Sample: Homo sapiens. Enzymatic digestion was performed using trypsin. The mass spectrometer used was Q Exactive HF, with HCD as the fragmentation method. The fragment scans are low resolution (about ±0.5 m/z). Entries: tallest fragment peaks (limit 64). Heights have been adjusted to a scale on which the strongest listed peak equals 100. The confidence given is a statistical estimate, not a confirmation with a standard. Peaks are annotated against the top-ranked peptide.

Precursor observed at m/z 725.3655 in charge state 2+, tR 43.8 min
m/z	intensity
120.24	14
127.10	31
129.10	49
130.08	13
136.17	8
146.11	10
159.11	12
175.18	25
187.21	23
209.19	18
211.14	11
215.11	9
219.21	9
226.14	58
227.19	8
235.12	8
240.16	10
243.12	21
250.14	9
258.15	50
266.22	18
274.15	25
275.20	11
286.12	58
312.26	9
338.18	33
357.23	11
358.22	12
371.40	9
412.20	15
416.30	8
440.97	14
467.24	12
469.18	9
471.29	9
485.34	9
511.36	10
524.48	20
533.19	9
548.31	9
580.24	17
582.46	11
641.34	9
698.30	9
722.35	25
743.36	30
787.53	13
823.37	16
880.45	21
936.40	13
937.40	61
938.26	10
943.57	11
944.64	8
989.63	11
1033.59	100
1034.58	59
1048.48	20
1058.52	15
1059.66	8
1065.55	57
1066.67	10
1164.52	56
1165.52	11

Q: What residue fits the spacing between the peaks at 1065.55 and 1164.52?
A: A gap of 98.97 fits valine (V), residue mass 99.07.

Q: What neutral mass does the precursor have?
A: 1448.716 Da, where the mass equals 2 times (m/z − 1.00728).

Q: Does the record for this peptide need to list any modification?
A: The answer is no.

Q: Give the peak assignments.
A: y(1) +R 175.18, y(2) +Y 338.18, y(3) +E 467.24, y(4) +L 580.24, y(5) +Y 743.36, y(6) +H 880.45, y(6)++ 440.97, y(7) +G 937.40, y(7)++ 469.18, y(8) +Q 1065.55, y(9) +V 1164.52, b(2) +VW 286.12, y(8)-NH3 1048.48, a(2) 258.15, a(3) 357.23, a(4) 485.34, imm. Y 136.17, imm. W 159.11, y(7) iso1 938.26, y(8) iso1 1066.67, y(9) iso1 1165.52

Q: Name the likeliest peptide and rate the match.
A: VWVQGHYLEYR, firm, 99%

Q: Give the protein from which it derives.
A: Melanoma-associated antigen C2 (MAGEC2, Q9UBF1), residues 277 to 287.

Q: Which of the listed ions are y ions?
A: y1, y2, y3, y4, y5, y6, y7, y8 and y9.